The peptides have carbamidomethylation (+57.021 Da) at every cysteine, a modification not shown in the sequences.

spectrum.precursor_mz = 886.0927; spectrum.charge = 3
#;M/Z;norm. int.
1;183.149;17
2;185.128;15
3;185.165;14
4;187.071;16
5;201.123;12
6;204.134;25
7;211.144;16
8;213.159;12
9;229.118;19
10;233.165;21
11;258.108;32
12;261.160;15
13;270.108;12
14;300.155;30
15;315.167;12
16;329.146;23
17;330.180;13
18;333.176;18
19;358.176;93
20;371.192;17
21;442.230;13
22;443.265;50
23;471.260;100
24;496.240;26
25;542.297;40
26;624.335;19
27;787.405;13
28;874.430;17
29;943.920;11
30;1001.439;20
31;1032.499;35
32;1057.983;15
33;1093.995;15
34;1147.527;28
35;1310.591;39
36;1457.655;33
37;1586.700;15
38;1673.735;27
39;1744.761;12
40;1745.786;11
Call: (pyro)-QVFLALDAAASEFYDGTSYKYEGK, probability 99%
Mods: cyclisation to pyroglutamate on the N-terminus
Theoretical neutral mass: 2655.2381 Da
Precursor error: +6.8 ppm
Backbone bonds with an ion: 18 of 23
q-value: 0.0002
Protein's organism: Coprothermobacter proteolyticus
Neutral mass: 2655.256 Da
Residues whose order the peaks leave open: Q1-F3, G16-T17, G23-K24
Annotated peaks:
internal-LA 185.128
internal-DA 187.071
internal-LD-CO 201.123
y2 204.134
internal-LD 229.118
internal-FL-CO 233.165
internal-DAA 258.108
internal-FL 261.160
internal-ALD 300.155
y3-H2O 315.167
internal-DAAA 329.146
a3 330.180
y3 333.176
b3 358.176
internal-ALDA 371.192
a4 443.265
b4 471.260
y4 496.240
b5 542.297
y5 624.335
y6 787.405
y7 874.430
y17(2+) 943.920
y18(2+) 1001.439
y9 1032.499
y19(2+) 1057.983
y10 1147.527
y11 1310.591
y12 1457.655
y13 1586.700
y14 1673.735
y15 1744.761

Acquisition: Sample conditions: organism: SEM1b microbial consortium (Ruminiclostridium thermocellum, Coprothermobacter proteolyticus, Methanothermobacter thermautotrophicus and others); material: cells from culture; medium: spruce cellulose medium; time: 23 h. Cleavage enzyme: trypsin. The spectra come from Q Exactive, and fragmentation was by HCD.